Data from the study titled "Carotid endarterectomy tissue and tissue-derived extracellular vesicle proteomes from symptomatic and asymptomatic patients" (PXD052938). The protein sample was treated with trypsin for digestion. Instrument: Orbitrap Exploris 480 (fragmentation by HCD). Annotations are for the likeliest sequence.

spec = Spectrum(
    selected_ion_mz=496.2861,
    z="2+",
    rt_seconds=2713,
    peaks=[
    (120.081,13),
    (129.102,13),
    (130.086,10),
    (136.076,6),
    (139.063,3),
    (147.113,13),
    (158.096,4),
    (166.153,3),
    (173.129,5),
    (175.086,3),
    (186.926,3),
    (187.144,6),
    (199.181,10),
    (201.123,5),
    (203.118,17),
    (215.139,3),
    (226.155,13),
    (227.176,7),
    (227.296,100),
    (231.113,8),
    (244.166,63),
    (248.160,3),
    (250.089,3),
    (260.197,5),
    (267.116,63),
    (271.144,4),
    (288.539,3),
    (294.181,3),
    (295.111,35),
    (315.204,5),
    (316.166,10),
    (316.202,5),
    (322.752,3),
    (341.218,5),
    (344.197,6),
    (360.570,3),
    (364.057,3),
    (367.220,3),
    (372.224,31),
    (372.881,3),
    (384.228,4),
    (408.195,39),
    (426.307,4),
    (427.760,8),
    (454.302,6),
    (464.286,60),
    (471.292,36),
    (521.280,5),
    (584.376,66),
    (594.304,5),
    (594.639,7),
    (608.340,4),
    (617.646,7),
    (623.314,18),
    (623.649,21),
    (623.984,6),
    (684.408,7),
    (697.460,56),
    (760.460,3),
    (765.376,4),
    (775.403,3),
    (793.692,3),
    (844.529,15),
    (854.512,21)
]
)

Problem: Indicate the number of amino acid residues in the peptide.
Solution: Length: 9 residues.

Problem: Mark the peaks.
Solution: 147.113 y1 | 244.166 y2 | 315.204 y3 | 372.224 y4 | 471.292 y5 | 584.376 y6 | 697.460 y7 | 844.529 y8 | 295.111 b2 | 408.195 b3 | 521.280 b4 | 129.102 y1-H2O | 130.086 y1-NH3 | 226.155 y2-H2O | 231.113 b2-CH4SO | 344.197 b3-CH4SO | 684.408 b7-CH4SO | 267.116 a2 | 464.286 parent-CH4SO++ | 199.181 int. LL-CO | 227.176 int. LL | 341.218 int. LVGA | 120.081 immonium F

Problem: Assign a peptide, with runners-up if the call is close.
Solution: M[Oxidation]FLLVGAPK 0.99

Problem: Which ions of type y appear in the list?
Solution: y1, y2, y3, y4, y5, y6, y7 and y8.